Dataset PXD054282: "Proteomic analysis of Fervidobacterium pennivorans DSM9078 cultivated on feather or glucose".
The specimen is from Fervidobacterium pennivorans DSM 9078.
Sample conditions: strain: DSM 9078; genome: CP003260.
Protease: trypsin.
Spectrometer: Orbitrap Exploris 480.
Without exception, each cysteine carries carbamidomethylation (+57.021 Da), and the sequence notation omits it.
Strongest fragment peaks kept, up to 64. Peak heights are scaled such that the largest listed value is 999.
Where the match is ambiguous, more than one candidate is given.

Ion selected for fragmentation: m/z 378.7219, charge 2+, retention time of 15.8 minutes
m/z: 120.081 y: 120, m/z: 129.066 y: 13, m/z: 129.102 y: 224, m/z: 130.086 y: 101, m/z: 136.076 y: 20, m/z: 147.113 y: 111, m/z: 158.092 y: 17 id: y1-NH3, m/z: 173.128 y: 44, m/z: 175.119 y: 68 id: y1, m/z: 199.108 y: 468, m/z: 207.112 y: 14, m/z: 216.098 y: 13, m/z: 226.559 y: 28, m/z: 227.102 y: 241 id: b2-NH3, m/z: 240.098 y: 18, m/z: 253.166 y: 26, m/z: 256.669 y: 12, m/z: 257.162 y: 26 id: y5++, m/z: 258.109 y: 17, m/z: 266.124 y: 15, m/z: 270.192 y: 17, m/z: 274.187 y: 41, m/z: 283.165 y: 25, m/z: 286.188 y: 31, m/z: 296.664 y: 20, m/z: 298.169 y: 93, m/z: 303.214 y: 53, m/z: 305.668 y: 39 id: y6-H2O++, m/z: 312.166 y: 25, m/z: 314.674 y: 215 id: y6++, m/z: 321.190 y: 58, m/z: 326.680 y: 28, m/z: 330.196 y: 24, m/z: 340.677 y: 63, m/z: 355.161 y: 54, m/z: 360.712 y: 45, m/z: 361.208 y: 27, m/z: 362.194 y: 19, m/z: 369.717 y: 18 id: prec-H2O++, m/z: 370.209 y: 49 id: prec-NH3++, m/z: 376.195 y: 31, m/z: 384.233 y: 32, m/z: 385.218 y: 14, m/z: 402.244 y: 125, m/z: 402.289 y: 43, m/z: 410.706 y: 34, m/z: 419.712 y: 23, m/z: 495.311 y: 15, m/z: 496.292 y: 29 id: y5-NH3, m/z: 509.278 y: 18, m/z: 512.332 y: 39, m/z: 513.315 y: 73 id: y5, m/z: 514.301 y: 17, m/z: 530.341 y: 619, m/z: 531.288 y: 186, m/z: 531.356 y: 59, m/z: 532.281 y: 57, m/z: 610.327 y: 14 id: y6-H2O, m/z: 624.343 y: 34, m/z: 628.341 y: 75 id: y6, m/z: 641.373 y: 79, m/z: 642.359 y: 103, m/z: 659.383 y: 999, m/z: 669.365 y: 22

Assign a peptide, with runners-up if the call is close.
KDPLAGR
Confidence: very likely
Competing matches: none

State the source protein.
Dehydrogenase (Ferpe_0972, H9UC39), residues 396 to 402.

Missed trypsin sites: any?
The peptide has 1, after K1.